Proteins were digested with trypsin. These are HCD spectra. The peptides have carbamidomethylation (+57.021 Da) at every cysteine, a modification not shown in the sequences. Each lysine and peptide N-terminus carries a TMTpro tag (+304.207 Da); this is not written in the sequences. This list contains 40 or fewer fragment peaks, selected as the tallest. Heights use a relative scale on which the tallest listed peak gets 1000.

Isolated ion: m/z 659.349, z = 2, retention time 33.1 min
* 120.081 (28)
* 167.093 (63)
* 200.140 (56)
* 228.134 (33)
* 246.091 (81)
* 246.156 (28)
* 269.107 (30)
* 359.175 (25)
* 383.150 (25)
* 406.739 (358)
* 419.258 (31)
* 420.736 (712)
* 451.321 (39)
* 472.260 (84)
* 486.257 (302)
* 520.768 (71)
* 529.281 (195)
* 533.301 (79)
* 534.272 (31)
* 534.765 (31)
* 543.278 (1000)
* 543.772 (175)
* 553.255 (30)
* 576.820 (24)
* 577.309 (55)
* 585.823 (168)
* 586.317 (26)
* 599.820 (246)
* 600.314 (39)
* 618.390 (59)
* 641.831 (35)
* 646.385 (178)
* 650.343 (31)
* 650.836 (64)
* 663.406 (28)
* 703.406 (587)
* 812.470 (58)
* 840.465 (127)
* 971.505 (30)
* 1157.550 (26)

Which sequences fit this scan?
{"NGGLGHMNIT": "99%"}

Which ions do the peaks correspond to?
419.26 is b1; 533.30 is b3; 646.39 is b4; 703.41 is b5; 840.47 is b6; 420.74 is b6²⁺; 971.51 is b7; 486.26 is b7²⁺; 543.28 is b8²⁺; 599.82 is b9²⁺; 534.27 is b8-H2O²⁺; 534.77 is b8-NH3²⁺; 618.39 is a4; 812.47 is a6; 650.34 is prec-H2O²⁺; 650.84 is prec-NH3²⁺; 200.14 is int. NI-CO; 228.13 is int. NI; 246.09 is int. MN; 269.11 is int. HM; 359.18 is int. MNI; 383.15 is int. HMN